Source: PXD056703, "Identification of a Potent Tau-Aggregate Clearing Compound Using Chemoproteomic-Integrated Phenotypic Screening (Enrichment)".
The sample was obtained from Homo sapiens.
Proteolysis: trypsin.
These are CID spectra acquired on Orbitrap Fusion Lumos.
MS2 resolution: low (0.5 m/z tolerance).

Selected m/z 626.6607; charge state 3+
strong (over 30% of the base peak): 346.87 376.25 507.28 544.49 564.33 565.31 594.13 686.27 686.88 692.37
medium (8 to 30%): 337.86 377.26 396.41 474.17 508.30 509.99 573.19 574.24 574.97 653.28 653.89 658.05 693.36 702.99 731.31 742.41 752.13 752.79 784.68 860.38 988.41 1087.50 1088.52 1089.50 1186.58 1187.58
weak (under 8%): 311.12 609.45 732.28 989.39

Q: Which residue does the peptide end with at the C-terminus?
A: Lysine, i.e. K.

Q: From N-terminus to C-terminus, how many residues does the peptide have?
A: Peptide length = 14 residues.

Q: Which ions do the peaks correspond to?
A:
- y_1, 376.25
- y_2, 507.28
- y_3, 564.33
- y_4, 692.37
- y_4²⁺, 346.87
- y_5²⁺, 396.41
- y_7²⁺, 509.99
- y_10²⁺, 653.28
- y_11²⁺, 702.99
- y_12²⁺, 784.68
- b_2, 311.12
- b_3, 474.17
- b_4, 573.19
- b_6, 731.31
- b_7, 860.38
- b_8, 988.41
- b_9, 1087.50
- b_9²⁺, 544.49
- b_10, 1186.58
- b_10²⁺, 594.13
- b_11²⁺, 658.05
- b_12²⁺, 686.27
- b_13²⁺, 752.13
- y_1+i, 377.26
- y_2+i, 508.30
- y_3+i, 565.31
- y_4+i, 693.36

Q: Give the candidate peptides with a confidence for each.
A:
#1 YFYVSAEQVVQGMK[TMT6plex] (confidence 99%)

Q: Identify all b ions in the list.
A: b2, b3, b4, b6, b7, b8, b9, b10, b11, b12 and b13.

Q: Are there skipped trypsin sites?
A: None.

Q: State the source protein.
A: Thioredoxin domain-containing protein 12 (TXNDC12, O95881), residues 139 to 152.

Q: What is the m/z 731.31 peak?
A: Peak m/z 731.31 -> b_6: the first 6 residues (YFYVSA), charge 1+.